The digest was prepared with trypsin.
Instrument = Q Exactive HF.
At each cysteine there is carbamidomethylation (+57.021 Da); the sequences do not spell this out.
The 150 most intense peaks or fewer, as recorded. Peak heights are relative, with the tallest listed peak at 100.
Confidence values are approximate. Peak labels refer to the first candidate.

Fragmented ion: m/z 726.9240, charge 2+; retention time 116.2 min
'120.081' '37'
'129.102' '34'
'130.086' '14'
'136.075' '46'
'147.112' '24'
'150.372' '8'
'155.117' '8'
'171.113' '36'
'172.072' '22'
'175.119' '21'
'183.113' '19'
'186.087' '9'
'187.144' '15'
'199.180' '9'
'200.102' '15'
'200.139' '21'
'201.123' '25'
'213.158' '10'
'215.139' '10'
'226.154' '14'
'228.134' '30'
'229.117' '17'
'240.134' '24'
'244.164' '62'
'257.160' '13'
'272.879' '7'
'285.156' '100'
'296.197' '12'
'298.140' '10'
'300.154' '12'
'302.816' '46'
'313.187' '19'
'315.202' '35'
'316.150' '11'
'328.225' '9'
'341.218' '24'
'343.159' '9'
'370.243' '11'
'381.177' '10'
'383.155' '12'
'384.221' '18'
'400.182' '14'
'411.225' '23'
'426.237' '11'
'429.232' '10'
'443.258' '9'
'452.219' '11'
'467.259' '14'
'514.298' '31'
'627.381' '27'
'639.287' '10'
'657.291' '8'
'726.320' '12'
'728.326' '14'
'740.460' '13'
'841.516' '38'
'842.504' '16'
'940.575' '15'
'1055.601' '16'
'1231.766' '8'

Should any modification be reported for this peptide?
None to report.

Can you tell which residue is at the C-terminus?
K = lysine.

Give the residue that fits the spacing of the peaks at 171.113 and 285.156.
Peak-to-peak difference 114.043; matches asparagine (N), residue mass 114.043.

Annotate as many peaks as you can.
m/z 147.112: y1 +K
m/z 244.164: y2 +P
m/z 315.202: y3 +A
m/z 443.258: y4 +Q
m/z 514.298: y5 +A
m/z 627.381: y6 +I
m/z 740.460: y7 +I
m/z 841.516: y8 +T
m/z 940.575: y9 +V
m/z 1055.601: y10 +D
m/z 171.113: b2 +IG
m/z 285.156: b3 +N
m/z 129.102: y1-H2O
m/z 130.086: y1-NH3
m/z 226.154: y2-H2O
m/z 426.237: y4-NH3
m/z 257.160: a3
m/z 298.140: int. DVT-H2O
m/z 313.187: int. IAQ
m/z 316.150: int. DVT
m/z 328.225: int. TII
m/z 343.159: int. NLD
m/z 384.221: int. IAQA
m/z 400.182: int. GNLD
m/z 429.232: int. LDVT

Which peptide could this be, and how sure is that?
IGNLDVTIIAQAPK
Match probability: 99%

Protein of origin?
2-C-methyl-D-erythritol 2,4-cyclodiphosphate synthase (ispF, B4F226, Proteus mirabilis), residues 91 to 104.

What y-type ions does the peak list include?
y1, y2, y3, y4, y5, y6, y7, y8, y9 and y10.

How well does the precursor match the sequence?
The computed m/z is 726.9247; the error is therefore -0.9 ppm.

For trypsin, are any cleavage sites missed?
None present.